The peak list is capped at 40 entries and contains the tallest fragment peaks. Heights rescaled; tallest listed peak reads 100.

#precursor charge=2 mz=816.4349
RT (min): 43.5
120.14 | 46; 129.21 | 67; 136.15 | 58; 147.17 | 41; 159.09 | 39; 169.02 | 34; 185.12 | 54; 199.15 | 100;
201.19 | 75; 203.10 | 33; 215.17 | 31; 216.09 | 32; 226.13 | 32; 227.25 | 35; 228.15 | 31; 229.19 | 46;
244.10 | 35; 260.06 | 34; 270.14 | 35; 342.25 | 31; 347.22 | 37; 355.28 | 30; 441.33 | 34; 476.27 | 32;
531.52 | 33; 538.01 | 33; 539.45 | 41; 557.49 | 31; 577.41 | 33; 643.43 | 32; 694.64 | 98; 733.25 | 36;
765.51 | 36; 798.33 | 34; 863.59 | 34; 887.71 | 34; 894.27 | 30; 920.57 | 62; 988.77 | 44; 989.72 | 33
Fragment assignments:
147.17: y1+
159.09: imm. W
199.15: a2+
227.25: b2+
347.22: y3+
355.28: b3+
476.27: y4+
577.41: y5+
920.57: y8+
Candidates, best first:
1. LIQNGWETITESLK - near certain
Molecular formula: C73H118N18O24
Theoretical neutral mass: 1630.8566 Da
Precursor error: -0.9 ppm
Bond coverage: 7 of 13
Protein: Ketol-acid reductoisomerase (NADP(+)) (ilvC, P57655)
Measured neutral mass: 1630.855 Da

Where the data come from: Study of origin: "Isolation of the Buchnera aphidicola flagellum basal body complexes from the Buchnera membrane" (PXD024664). The biological source of the sample is Buchnera aphidicola str. APS (Acyrthosiphon pisum). Tests a procedure to isolate flagellum basal body complexes from the membrane of the aphid endosymbiont Buchnera aphidicola. Samples were taken at five successive purification steps (lysate, pH 10, first spin, third spin, final pellet) and analysed by proteomics to follow the enrichment of flagellum-related proteins. The protease used was trypsin. Data acquired on Orbitrap Fusion. Fragment m/z values are accurate only to about 0.5.